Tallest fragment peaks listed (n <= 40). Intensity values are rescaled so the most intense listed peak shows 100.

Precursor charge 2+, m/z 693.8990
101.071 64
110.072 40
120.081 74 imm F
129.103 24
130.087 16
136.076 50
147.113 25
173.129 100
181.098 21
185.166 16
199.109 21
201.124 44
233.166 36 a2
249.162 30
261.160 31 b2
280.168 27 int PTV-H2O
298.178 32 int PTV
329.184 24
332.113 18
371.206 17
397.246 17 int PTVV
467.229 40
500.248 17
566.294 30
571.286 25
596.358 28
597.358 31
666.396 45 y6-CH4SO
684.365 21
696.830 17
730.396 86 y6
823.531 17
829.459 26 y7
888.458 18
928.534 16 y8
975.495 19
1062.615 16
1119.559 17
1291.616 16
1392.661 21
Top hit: LFPTVVPIM(+15.99)TPR, very likely
Modifications: oxidation on M9
Monoisotopic mass: 1385.7741 Da
Share of listed intensity explained: 32%
Protein: ATP-dependent RNA helicase MRH4, mitochondrial (MRH4, P53166)
Neutral mass: 1385.783 Da
Order taken from the database: L1-F2, P3-T4, P7-R12

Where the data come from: Species: Saccharomyces cerevisiae. The study screens AMPylated (and phosphorylated) proteins in yeast mitochondria from wild-type cells and cells lacking the SelO-family AMPylase Fmp40. Percoll-purified mitochondria from both strains were analysed label-free, alongside Trx3-myc pull-downs from both backgrounds. A role for Atp16 serine 29 modification in ATP synthase coupling was then tested with point mutants. Sample details: material: mitochondria; genotype: fmp40 deletion; method: Orbitrap Exploris 480, DDA positive mode. Cleaved with trypsin. Fragmentation used: HCD.